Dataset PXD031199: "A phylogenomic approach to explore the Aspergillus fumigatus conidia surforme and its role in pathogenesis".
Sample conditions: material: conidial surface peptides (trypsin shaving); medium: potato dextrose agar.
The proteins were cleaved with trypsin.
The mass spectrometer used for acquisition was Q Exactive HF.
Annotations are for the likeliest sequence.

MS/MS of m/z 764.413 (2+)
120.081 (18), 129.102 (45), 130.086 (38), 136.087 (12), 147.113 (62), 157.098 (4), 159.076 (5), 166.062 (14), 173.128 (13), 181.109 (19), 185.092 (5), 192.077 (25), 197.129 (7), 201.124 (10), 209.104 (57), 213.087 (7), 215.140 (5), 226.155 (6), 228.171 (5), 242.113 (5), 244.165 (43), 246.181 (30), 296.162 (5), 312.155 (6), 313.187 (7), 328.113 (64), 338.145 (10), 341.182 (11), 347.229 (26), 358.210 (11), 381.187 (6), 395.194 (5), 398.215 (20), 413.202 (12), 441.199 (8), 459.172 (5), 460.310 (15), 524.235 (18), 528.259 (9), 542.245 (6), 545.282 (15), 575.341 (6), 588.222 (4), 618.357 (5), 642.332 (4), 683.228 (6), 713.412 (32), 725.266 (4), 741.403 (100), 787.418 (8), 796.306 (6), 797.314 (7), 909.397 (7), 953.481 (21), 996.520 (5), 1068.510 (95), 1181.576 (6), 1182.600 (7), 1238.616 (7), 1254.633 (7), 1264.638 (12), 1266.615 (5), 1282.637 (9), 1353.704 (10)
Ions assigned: y1 +K = 147.113 | y2 +V = 246.181 | y4 +TI = 460.310 | y5 +D = 575.341 | b8 = 953.481 | b9 +D = 1068.510 | b11 +TI = 1282.637 | y1-H2O = 129.102 | y1-NH3 = 130.086 | y2-H2O = 228.171 | b11-H2O = 1264.638
Interpretation: GYQIRTYADTIVK
Certainty: medium
Competing matches: GYQIRTYADITVK - very low